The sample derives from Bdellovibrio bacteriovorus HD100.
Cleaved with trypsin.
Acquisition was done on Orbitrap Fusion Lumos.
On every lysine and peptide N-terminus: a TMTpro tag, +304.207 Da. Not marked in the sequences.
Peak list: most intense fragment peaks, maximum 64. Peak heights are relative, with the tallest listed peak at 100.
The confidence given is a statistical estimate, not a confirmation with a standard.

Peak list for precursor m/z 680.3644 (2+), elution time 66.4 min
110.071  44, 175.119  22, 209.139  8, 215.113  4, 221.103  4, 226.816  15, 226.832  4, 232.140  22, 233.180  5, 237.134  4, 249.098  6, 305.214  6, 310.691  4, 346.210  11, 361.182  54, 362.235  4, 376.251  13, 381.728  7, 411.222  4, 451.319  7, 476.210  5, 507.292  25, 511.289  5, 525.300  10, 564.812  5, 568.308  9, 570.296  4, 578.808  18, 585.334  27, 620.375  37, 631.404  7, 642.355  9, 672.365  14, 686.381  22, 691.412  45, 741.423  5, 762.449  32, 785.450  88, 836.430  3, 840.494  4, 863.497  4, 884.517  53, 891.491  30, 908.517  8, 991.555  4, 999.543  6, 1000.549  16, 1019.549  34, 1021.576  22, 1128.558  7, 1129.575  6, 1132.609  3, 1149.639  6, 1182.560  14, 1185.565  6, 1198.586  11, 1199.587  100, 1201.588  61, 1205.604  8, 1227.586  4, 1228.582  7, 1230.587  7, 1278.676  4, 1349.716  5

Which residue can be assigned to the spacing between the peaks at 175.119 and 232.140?
They sit 57.021 apart, and that matches glycine (G) (residue mass 57.021).

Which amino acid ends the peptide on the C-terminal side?
That is arginine (R).

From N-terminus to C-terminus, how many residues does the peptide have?
Peptide length = 9 residues.

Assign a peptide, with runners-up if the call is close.
GYFLVDEGR, 99%

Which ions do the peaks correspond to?
m/z 175.119: y1
m/z 215.113: y2-NH3
m/z 232.140: y2
m/z 305.214: tag ion
m/z 361.182: y3
m/z 362.235: b1
m/z 476.210: y4
m/z 507.292: b2-H2O
m/z 525.300: b2
m/z 672.365: b3
m/z 785.450: b4
m/z 884.517: b5
m/z 999.543: b6
Likely also present: AMLAAEQHVVTPALER, 3+, precursor 680.71. Ions: y5 585.334, b3 620.375, y6 686.381, b4 691.412, b5 762.449, b6 891.491, b7 1019.549, y9 1021.576, y10 1149.639, y11 1278.676, y12 1349.716